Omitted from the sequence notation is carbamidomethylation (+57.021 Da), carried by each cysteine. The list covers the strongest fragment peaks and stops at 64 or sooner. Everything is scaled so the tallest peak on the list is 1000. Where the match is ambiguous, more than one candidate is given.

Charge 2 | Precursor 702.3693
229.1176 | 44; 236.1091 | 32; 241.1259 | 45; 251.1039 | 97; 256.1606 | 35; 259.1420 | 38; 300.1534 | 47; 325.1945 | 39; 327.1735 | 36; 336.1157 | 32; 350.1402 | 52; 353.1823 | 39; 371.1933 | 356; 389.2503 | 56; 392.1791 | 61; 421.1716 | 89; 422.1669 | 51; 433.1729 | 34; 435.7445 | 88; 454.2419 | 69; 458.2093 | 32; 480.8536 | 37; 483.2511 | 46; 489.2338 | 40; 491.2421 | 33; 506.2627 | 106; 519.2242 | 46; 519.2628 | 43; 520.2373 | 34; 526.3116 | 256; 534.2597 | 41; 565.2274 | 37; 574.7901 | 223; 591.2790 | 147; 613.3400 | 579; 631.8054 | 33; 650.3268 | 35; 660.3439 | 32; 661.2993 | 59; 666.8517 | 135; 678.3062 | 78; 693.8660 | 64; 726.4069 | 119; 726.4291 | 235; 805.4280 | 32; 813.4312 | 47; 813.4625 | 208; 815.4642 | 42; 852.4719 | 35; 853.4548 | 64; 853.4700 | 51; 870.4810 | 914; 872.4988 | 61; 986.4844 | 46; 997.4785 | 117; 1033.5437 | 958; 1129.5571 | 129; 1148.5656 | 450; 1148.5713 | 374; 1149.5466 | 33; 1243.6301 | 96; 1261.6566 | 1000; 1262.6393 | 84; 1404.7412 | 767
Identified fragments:
m/z 229.1176: int LD
m/z 259.1420: y2-NH3
m/z 300.1534: int ALD
m/z 353.1823: b4-H2O
m/z 371.1933: b4
m/z 389.2503: y3
m/z 435.7445: y8^2+
m/z 506.2627: a5
m/z 526.3116: y4
m/z 534.2597: b5
m/z 574.7901: y10^2+
m/z 591.2790: b6
m/z 613.3400: y5
m/z 666.8517: y12^2+
m/z 678.3062: b7
m/z 726.4291: y6
m/z 813.4625: y7
m/z 852.4719: y8-H2O
m/z 853.4548: y8-NH3
m/z 870.4810: y8
m/z 997.4785: b10-H2O
m/z 1033.5437: y9
m/z 1148.5713: y10
m/z 1261.6566: y11
Ranking:
1. AALDYGSLSHLTR (confidence 99%)
PTMs: none
Calculated monoisotopic mass: 1402.7205 Da
Mass error: +2.5 ppm
Cleavages seen: 10 of 12
Source protein: tRNA (cytidine(34)-2'-O)-methyltransferase (trmL, A0A0H3C4U6)
Organism: Caulobacter vibrioides
Observed mass: 1402.724 Da
Order not fixed by the main ion series: L11-R13

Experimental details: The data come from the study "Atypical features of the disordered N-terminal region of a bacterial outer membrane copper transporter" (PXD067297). Derived from Caulobacter vibrioides NA1000. The sample: strain: NA1000; medium: PYE. Digestion was done with trypsin. Mass spectrometer used: timsTOF Pro.